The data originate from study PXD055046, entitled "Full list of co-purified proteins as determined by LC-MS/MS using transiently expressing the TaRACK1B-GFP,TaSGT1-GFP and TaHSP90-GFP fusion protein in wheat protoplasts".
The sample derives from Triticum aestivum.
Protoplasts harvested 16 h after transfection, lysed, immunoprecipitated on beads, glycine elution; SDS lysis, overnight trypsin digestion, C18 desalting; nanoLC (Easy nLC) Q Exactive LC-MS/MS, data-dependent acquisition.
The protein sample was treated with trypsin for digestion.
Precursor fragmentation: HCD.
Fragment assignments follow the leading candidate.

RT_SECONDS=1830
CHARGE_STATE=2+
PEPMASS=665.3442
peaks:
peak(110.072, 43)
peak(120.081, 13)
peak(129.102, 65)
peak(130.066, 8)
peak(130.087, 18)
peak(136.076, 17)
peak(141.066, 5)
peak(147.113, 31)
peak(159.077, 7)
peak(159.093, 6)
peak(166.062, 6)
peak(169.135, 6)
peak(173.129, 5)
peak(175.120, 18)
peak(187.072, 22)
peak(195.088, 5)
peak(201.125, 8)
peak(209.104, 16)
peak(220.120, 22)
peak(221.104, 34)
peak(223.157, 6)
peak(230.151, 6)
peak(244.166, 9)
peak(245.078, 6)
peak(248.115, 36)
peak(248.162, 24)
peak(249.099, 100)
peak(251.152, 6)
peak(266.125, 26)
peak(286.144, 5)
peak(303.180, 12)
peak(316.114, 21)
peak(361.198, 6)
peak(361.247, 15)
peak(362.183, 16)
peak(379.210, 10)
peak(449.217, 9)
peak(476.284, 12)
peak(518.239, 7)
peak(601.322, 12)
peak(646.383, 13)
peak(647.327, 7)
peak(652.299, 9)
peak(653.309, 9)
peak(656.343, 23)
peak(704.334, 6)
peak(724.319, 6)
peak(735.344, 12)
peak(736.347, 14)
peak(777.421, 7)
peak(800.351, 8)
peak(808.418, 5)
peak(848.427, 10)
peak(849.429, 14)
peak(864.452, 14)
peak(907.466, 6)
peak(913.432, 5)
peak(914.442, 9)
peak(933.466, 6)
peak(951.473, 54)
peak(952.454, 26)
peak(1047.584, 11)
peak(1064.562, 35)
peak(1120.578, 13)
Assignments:
| m/z | ion |
|---|---|
| 110.072 | H immonium |
| 129.102 | y1-H2O |
| 130.087 | y1-NH3 |
| 147.113 | y1 |
| 173.129 | int(LS-CO) |
| 201.125 | int(LS) |
| 223.157 | int(HL-CO) |
| 230.151 | y2-H2O |
| 248.115 | b2-H2O |
| 248.162 | y2 |
| 249.099 | b2-NH3 |
| 251.152 | int(HL) |
| 266.125 | b2 |
| 361.198 | b3-H2O |
| 361.247 | y3 |
| 362.183 | b3-NH3 |
| 379.210 | b3 |
| 449.217 | b4-NH3 |
| 601.322 | y11^2 |
| 646.383 | y6 |
| 656.343 | precursor-H2O^2 |
| 724.319 | b7-NH3 |
| 777.421 | y7 |
| 864.452 | y8 |
| 933.466 | y9-H2O |
| 951.473 | y9 |
| 1064.562 | y10 |
Possible identities:
- QHLSSMGLDLTK (confidence 99%)
Molecular formula: C56H96N16O19S
Precursor mass error: -1.5 ppm
Matched intensity: 59%
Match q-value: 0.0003
Residues the ladder does not order: G7-D9